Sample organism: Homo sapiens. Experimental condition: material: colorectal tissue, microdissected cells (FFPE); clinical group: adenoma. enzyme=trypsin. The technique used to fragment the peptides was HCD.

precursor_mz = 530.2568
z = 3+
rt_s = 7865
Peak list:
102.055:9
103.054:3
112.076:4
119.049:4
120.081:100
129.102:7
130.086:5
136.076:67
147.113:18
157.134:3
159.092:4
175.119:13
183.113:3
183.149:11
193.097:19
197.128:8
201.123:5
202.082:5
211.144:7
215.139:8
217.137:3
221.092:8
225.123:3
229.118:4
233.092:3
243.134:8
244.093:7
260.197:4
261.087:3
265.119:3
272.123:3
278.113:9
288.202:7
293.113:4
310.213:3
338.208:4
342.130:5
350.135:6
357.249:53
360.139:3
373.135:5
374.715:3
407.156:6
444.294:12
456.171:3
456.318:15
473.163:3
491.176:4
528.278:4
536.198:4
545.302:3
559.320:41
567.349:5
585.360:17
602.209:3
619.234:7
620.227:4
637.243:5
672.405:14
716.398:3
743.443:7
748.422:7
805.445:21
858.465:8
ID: YNEETFGYEVPIK (confidence 99%)
Mods: none | Formula: C74H105N15O24 | Precursor mass error: +1.8 ppm | Explained intensity: 71% | Bonds covered: 11 of 12 | From protein: Malectin (MLEC, Q14165)
Peaks accounted for: 120.081 is F immonium, 136.076 is Y immonium, 357.249 is y3, 805.445 is y7, 193.097 is internal GY-CO, 147.113 is y1, 585.360 is y5, 456.318 is y4, 183.149 is internal PI-CO, 278.113 is b2, 102.055 is E immonium, 197.128 is internal VP, 221.092 is internal GY, 244.093 is internal NE, 748.422 is y6, 129.102 is y1-H2O, 211.144 is internal PI, 619.234 is b5-H2O, 350.135 is internal GYE, 407.156 is b3, 342.130 is internal EET-H2O, 130.086 is y1-NH3, 373.135 is internal NEE, 201.123 is internal EV-CO, 567.349 is y5-H2O, 637.243 is b5, 293.113 is internal YE, 260.197 is y2, 229.118 is internal EV, 536.198 is b4, 265.119 is internal YE-CO, 360.139 is internal EET, 310.213 is internal VPI, 374.715 is y6++, 261.087 is b2-NH3